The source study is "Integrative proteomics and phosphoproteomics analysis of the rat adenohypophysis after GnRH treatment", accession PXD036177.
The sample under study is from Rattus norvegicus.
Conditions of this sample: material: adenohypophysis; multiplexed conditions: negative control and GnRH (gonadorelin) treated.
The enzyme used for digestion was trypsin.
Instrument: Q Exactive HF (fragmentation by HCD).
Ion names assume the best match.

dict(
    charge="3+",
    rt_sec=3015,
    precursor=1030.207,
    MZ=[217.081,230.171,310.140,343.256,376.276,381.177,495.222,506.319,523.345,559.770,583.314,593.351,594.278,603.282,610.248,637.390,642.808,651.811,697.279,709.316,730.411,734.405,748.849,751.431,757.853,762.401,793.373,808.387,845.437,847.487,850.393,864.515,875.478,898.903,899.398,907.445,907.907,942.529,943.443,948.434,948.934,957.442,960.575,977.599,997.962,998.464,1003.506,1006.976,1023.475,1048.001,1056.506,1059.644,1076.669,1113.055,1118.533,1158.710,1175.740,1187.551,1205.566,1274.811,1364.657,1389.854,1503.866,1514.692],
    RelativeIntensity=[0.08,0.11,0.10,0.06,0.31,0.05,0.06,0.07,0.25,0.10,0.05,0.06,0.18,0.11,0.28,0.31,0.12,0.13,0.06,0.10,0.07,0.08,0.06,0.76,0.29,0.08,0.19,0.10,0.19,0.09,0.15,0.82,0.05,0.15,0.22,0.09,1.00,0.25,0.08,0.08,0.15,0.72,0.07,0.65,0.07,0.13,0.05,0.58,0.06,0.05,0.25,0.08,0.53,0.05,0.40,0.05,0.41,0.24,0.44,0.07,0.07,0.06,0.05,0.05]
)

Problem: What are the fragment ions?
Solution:
* 376.276 = y1 +K[TMT6plex]
* 523.345 = y2 +F
* 637.390 = y3 +N
* 751.431 = y4 +N
* 864.515 = y5 +L
* 977.599 = y6 +I
* 1076.669 = y7 +V
* 1175.740 = y8 +V
* 1274.811 = y9 +V
* 1503.866 = y11 +ND
* 942.529 = y15(2+)
* 343.256 = b1 +[TMT6plex]-I
* 506.319 = b2 +Y
* 593.351 = b3 +S
* 730.411 = b4 +H
* 845.437 = b5 +D
* 1003.506 = b7 +GT
* 1118.533 = b8 +D
* 559.770 = b8(2+)
* 1205.566 = b9 +S
* 603.282 = b9(2+)
* 651.811 = b10(2+) +P
* 1514.692 = b12 +PD
* 757.853 = b12(2+)
* 793.373 = b13(2+) +A
* 850.393 = b14(2+) +N
* 907.907 = b15(2+) +D
* 957.442 = b16(2+) +V
* 1006.976 = b17(2+) +V
* 1056.506 = b18(2+) +V
* 1113.055 = b19(2+) +I
* 734.405 = y4-NH3
* 847.487 = y5-NH3
* 960.575 = y6-NH3
* 1059.644 = y7-NH3
* 1158.710 = y8-NH3
* 1187.551 = b9-H2O
* 594.278 = b9-H2O(2+)
* 642.808 = b10-H2O(2+)
* 748.849 = b12-H2O(2+)
* 898.903 = b15-H2O(2+)
* 899.398 = b15-NH3(2+)
* 948.434 = b16-H2O(2+)
* 948.934 = b16-NH3(2+)
* 997.962 = b17-H2O(2+)
* 998.464 = b17-NH3(2+)
* 1048.001 = b18-NH3(2+)
* 217.081 = internal-TD
* 310.140 = internal-PPD
* 381.177 = internal-PPDA
* 495.222 = internal-PPDAN
* 610.248 = internal-PPDAND
* 230.171 = tag ion

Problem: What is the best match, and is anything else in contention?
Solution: [TMT6plex]-IYSHDGTDSPPDANDVVVILNNFK[TMT6plex] (99%)

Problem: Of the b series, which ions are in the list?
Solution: b1, b2, b3, b4, b5, b7, b8, b9, b10, b12, b13, b14, b15, b16, b17, b18 and b19.